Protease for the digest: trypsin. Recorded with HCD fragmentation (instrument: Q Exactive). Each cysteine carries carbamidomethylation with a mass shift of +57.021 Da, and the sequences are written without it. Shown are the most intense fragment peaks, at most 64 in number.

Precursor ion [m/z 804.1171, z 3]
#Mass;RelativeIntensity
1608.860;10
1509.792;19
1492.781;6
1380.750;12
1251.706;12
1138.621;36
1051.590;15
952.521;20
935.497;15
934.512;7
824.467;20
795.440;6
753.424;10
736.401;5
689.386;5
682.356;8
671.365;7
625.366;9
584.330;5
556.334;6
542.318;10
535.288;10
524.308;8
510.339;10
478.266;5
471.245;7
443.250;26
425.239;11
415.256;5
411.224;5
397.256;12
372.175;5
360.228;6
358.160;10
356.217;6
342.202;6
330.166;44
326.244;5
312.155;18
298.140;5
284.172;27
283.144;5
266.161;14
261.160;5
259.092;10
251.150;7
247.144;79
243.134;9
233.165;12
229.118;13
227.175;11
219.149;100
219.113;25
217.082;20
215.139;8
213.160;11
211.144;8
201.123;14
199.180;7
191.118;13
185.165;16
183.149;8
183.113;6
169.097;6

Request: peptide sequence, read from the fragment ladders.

Precursor (3+) at m/z 804.1171: neutral mass 2409.329 Da.

Take water plus a proton (19.018) as the start and read the y series from the C-terminus:
y2 284.172: +265.154 = a mass that would fit H + K
y3 397.256: +113.084 = L/I
y4 510.339: +113.083 = L/I
y5 625.366: +115.027 = D
y6 753.424: +128.058 = Q
y7 824.467: +71.043 = A
y8 952.521: +128.054 = Q
y9 1051.590: +99.069 = V
y10 1138.621: +87.031 = S
y11 1251.706: +113.085 = L/I
y12 1380.750: +129.044 = E
y13 1509.792: +129.042 = E
y14 1608.860: +99.068 = V
From the final y ion to the full peptide (MH+): 801.48 = a gap of unknown composition

b series, N-terminal end first, starting from the mass of a proton (1.007):
b2 247.144: +246.137 = a mass that would fit F + V
b3 360.228: +113.084 = L/I
b(n) 689.386: +329.158 = a gap of unknown composition

The complement of y 1608.860 lies 113.10 from b 689.386: L/I

Sequence with mass gaps: [246.137 Da]L[329.158 Da]LVEELSVQAQDLL[265.154 Da]. I and L are not distinguished.

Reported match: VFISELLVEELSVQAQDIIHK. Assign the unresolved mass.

246.137 = VF (calculated 246.137)
329.158 = SEL (calculated 329.159)
265.154 = HK (calculated 265.154)
Whole peptide: calculated 2409.316 Da, measured 2409.329.

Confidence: high
Ion assignments: 219.15: a2, 247.14: b2, 330.17: internal ISE, 1138.62: y10, 284.17: y2, 443.25: internal ISEL, 952.52: y8, 824.47: y7, 217.08: internal SE, 1509.79: y13, 312.16: internal ISE-H2O, 185.17: internal LV-CO, 1051.59: y9, 935.50: y8-NH3, 201.12: internal IS, 266.16: y2-H2O, 229.12: internal VE, 1251.71: y11, 397.26: y3, 233.17: internal FI-CO, 1380.75: y12, 227.18: internal LL, 213.16: internal LV, 1608.86: y14, 753.42: y6, 259.09: internal EE, 510.34: y4, 358.16: internal VEE, 625.37: y5, 243.13: internal EL, 215.14: internal EL-CO, 251.15: internal IH, 471.25: internal LVEE, 934.51: y8-H2O, 199.18: internal LL-CO, 183.11: internal IS-H2O, 360.23: b3, 342.20: internal LVE, 356.22: internal ELL, 261.16: internal FI, 326.24: internal LLV, 736.40: y6-NH3, 689.39: b6, 372.18: internal EEL